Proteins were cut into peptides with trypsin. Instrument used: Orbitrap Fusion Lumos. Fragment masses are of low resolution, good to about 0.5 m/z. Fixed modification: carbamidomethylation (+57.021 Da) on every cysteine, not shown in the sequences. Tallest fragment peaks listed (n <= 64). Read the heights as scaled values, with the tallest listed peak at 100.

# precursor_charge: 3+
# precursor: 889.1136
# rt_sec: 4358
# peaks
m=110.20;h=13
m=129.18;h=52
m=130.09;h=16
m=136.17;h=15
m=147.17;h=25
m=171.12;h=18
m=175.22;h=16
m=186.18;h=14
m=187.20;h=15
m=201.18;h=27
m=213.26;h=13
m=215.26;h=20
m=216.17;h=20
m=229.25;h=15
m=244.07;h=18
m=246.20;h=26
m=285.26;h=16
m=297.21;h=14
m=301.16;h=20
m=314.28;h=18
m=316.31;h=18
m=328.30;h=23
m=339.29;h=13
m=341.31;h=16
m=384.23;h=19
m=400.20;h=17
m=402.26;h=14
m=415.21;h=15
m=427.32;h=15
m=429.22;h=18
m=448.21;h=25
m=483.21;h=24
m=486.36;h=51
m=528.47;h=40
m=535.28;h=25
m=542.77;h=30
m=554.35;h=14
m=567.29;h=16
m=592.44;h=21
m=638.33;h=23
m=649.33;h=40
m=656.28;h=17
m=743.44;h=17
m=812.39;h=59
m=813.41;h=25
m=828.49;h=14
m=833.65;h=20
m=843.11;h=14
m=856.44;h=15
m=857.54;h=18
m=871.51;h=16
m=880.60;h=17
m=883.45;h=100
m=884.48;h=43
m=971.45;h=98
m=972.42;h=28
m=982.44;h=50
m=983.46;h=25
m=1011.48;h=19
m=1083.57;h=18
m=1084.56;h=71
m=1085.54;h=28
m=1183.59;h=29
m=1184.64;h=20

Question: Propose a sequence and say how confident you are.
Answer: KVANDQSIDLVVDANTVAYNSSDVK - firm

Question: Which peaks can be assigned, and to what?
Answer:
ion	m/z
y1	147.17
y2	246.20
y4	448.21
y5	535.28
y6	649.33
y7	812.39
y8	883.45
y9	982.44
y10	1083.57
b6	656.28
b7	743.44
b8	856.44
b9	971.45
b9^2	486.36
b10	1084.56
b11	1183.59
b11^2	592.44
y1-H2O	129.18
b6-H2O	638.33
b16-H2O^2	833.65
a8	828.49
imm. Y	136.17
y7+i	813.41
y8+i	884.48
b9+i	972.42
y9+i	983.46
b10+i	1085.54
b11+i	1184.64

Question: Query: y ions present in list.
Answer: y1, y2, y4, y5, y6, y7, y8, y9 and y10.

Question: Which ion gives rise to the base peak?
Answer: The ion observed at m/z 883.45 is y8. It represents the last 8 residues (AYNSSDVK), charge 1+.

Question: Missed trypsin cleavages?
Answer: The peptide has 1, after K1.